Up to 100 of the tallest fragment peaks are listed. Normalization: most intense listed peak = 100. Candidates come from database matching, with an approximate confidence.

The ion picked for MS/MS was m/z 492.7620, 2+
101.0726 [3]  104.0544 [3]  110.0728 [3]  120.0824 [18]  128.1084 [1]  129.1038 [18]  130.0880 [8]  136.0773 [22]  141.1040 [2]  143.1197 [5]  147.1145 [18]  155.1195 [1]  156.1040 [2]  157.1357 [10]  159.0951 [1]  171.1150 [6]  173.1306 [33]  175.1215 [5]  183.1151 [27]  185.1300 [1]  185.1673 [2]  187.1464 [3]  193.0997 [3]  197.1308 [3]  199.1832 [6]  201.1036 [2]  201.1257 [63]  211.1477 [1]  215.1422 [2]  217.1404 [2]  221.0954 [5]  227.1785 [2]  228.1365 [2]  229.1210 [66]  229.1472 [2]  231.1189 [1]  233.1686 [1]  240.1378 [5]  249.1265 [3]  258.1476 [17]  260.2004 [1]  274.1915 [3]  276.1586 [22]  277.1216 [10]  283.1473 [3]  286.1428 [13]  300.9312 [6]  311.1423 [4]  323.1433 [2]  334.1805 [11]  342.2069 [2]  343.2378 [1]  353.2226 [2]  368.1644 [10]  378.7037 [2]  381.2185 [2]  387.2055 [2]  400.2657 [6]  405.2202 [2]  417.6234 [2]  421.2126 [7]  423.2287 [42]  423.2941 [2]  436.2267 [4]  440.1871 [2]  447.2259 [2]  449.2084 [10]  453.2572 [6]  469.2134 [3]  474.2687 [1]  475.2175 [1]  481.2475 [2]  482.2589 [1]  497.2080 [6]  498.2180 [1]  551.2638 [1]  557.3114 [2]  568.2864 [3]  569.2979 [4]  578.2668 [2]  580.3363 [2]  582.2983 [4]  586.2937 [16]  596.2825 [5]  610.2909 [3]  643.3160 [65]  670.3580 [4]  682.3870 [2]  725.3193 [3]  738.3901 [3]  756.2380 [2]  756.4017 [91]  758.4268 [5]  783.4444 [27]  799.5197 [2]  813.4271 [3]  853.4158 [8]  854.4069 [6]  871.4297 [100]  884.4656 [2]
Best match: IDLGYFEK [99%]
Theoretical neutral mass: 983.4964 Da
Mass error: +13.2 ppm
Share of listed intensity explained: 73%
Stretches of unproven order: none
Marked peaks: 120.0824 [imm. F]; 129.1038 [y1-H2O]; 130.0880 [y1-NH3]; 136.0773 [imm. Y]; 143.1197 [internal-LG-CO]; 147.1145 [y1]; 171.1150 [internal-LG]; 193.0997 [internal-GY-CO]; 201.1257 [a2]; 221.0954 [internal-GY]; 229.1210 [b2]; 249.1265 [internal-FE-CO]; 258.1476 [y2-H2O]; 276.1586 [y2]; 277.1216 [internal-FE]; 283.1473 [internal-YF-CO]; 286.1428 [internal-DLG]; 311.1423 [internal-YF]; 334.1805 [internal-LGY]; 342.2069 [b3]; 368.1644 [internal-GYF]; 378.7037 [y6++]; 381.2185 [b4-H2O]; 405.2202 [y3-H2O]; 423.2287 [y3]; 440.1871 [internal-YFE]; 449.2084 [internal-DLGY]; 481.2475 [internal-LGYF]; 497.2080 [internal-GYFE]; 568.2864 [y4-H2O]; 586.2937 [y4]; 643.3160 [y5]; 738.3901 [y6-H2O]; 756.4017 [y6]; 853.4158 [y7-H2O]; 854.4069 [y7-NH3]; 871.4297 [y7]

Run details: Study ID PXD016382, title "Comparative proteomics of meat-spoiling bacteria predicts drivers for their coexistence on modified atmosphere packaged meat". Conditions of this sample: material: bacterial cells; medium: meat simulation medium; time: exponential growth phase. The peptides result from digestion with trypsin. Tandem mass spectra were obtained on Q Exactive HF-X by means of HCD fragmentation.